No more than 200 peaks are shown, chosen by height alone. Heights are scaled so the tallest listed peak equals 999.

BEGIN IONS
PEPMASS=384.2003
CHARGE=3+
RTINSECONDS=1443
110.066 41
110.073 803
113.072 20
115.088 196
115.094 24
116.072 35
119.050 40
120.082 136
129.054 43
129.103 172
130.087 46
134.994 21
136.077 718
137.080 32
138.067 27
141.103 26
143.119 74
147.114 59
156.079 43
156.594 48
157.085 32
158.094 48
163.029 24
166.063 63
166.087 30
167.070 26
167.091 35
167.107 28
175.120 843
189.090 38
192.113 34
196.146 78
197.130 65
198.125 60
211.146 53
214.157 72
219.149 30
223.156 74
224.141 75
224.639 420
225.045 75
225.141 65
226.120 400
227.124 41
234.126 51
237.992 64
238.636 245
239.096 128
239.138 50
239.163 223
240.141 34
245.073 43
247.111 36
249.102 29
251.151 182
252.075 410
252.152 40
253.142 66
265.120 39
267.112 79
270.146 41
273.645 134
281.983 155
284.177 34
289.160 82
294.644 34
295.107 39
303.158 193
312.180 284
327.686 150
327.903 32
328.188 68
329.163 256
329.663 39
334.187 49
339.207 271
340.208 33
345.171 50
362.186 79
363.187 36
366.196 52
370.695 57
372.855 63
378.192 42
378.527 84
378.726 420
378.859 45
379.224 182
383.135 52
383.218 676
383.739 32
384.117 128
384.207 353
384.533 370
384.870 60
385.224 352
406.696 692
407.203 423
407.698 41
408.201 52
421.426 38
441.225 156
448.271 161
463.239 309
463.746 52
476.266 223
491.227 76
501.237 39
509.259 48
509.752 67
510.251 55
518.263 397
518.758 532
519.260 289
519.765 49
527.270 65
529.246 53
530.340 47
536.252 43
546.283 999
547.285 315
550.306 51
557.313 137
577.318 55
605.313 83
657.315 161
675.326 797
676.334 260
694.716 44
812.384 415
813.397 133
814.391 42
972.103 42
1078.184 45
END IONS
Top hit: PQLHEYAHR [99%]
Modifications: none; Elemental formula: C51H75N17O14; Mass error: +9.7 ppm; Explained intensity: 56%; Backbone bonds with an ion: 8 of 8; Protein match: Tumor necrosis factor receptor superfamily member 19 (TNFRSF19, Q9NS68); Protein's organism: Homo sapiens; Measured neutral mass: 1149.579 Da; Residues the ladder does not order: none
Explained peaks:
175.12 → y1
312.18 → y2
156.59 → y2++
192.11 → y3++
546.28 → y4
273.65 → y4++
675.33 → y5
812.38 → y6
406.70 → y6++
463.24 → y7++
527.27 → y8++
226.12 → b2
339.21 → b3
476.27 → b4
238.64 → b4++
605.31 → b5
303.16 → b5++
158.09 → y1-NH3
657.32 → y5-H2O
329.16 → y5-H2O++
518.26 → y8-H2O++
518.76 → y8-NH3++
294.64 → b5-NH3++
198.13 → a2
448.27 → a4
577.32 → a5
378.19 → precursor-H2O+++
378.53 → precursor-NH3+++
223.16 → internal-LH-CO
249.10 → internal-HE-H2O
251.15 → internal-LH
267.11 → internal-HE
110.07 → immonium H
136.08 → immonium Y
137.08 → immonium Y isotope
227.12 → b2 isotope
239.14 → b4++ isotope
329.66 → y5-H2O++ isotope
340.21 → b3 isotope
378.86 → precursor-NH3+++ isotope
519.26 → y8-NH3++ isotope
519.77 → y8-NH3++ 2nd isotope
547.29 → y4 isotope
676.33 → y5 isotope

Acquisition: The material is from Homo sapiens. enzyme=trypsin. The peptide ions were fragmented by HCD.